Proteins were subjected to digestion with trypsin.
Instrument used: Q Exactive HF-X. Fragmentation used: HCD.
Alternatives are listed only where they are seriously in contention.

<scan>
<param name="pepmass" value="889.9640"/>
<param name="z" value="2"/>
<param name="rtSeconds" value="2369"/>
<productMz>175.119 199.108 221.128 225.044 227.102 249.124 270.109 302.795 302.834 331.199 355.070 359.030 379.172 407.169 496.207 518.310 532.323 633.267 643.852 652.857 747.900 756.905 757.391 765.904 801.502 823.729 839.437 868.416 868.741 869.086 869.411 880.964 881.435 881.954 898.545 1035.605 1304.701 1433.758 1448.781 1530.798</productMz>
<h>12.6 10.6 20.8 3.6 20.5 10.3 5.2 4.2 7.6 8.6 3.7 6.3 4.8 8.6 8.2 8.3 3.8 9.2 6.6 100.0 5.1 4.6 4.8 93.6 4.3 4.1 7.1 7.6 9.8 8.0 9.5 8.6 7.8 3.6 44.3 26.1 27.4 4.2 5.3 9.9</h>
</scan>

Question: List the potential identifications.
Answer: {"TFPEPGDHPGVLATGKR": "confident"}

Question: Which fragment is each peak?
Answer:
mz,ion
652.857,y13²⁺
765.904,y15²⁺
898.545,y9
1304.701,y13
1035.605,y10
221.128,a2
227.102,PE internal
175.119,y1
199.108,PE-CO internal
249.124,b2
1530.798,y15
633.267,PEPGDH internal
407.169,PGDH internal
880.964,prec-H2O²⁺
518.310,y10²⁺
496.207,PEPGD internal
881.435,prec-NH3²⁺
839.437,y16²⁺
643.852,y13-H2O²⁺
270.109,PGD internal
757.391,y15-NH3²⁺
756.905,y15-H2O²⁺
801.502,y8
1433.758,y14
532.323,y5

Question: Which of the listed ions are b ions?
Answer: b2.